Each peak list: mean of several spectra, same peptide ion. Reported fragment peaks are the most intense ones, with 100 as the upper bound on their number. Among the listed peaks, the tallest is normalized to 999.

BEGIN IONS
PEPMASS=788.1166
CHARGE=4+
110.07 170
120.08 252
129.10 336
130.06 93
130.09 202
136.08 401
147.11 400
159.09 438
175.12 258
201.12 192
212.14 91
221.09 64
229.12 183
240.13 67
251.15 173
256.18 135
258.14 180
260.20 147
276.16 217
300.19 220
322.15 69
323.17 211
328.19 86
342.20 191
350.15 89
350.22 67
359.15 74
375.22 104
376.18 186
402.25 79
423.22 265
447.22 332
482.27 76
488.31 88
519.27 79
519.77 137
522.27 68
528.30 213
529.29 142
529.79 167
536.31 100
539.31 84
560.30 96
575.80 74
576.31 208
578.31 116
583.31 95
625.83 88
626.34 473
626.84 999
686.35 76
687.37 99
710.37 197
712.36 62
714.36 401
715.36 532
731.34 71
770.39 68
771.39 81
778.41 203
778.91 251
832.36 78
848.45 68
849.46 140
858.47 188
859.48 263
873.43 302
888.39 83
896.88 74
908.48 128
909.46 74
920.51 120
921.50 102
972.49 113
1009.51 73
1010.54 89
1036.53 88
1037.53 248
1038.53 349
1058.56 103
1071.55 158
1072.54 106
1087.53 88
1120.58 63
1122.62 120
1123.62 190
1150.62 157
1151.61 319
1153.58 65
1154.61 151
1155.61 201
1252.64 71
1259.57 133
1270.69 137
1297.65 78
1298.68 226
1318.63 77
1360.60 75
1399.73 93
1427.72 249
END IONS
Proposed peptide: LHVKDDTVYWVESDTTGDDVYGN[Deamidated]HQVR
Match probability: 90%
Matched intensity: 14% | Organism: Escherichia coli
Assignments:
159.09 imm(W)
136.08 imm(Y)
175.12 y1
576.31 b5-NH3
251.15 b2
110.07 imm(H)
1071.55 b9
256.18 y2-H2O
908.48 b8
1072.54 b9 iso1
539.31 y4
402.25 y3
350.22 b3

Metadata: Origin (species): Escherichia coli. Fragmentation mode: HCD.